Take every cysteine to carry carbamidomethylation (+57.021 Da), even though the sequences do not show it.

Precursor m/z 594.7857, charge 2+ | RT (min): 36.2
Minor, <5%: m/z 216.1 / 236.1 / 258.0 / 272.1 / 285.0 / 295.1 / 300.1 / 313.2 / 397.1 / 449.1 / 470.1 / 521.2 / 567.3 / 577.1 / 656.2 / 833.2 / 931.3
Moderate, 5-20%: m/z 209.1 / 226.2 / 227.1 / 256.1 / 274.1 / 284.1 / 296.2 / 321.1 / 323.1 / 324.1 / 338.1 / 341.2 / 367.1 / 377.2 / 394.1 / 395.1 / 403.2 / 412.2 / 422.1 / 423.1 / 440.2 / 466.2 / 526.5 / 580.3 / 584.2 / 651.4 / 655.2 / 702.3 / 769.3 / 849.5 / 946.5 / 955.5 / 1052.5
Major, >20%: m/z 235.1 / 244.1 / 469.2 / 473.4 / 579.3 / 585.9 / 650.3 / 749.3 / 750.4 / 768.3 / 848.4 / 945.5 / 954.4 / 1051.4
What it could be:
1. HPWLADMYR (firm, 99%)
PTMs: none | Molecular formula: C55H77N15O13S | Calculated monoisotopic mass: 1187.5546 Da | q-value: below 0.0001 | Protein match: S-alkylcysteine N-acetyltransferase (snaA, O34350) | Organism: Bacillus subtilis | Order not shown by the fragments: Y8-R9
Peaks accounted for: 338.1: y2, 469.2: y3, 584.2: y4, 655.2: y5, 768.3: y6, 954.4: y7, 1051.4: y8, 526.5: y8 2+, 235.1: b2, 321.1: y2-NH3, 403.2: b3-H2O, 702.3: b6-H2O, 585.9: precursor-H2O 2+, 470.1: y3 M+1, 656.2: y5 M+1, 769.3: y6 M+1, 955.5: y7 M+1, 1052.5: y8 M+1

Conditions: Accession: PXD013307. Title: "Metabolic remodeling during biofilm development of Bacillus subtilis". The biological source of the sample is Bacillus subtilis subsp. subtilis NCIB 3610 = ATCC 6051 = DSM 10. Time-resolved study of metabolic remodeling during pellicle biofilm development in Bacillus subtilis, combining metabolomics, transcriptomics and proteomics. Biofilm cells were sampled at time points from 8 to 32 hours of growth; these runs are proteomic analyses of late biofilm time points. Sample conditions: strain: NCIB 3610; material: pellicle biofilm cells; time: 32 h. Digestion: trypsin. For these spectra the fragmentation method was HCD. Fragments were measured at unit resolution, so match them within 0.5 m/z.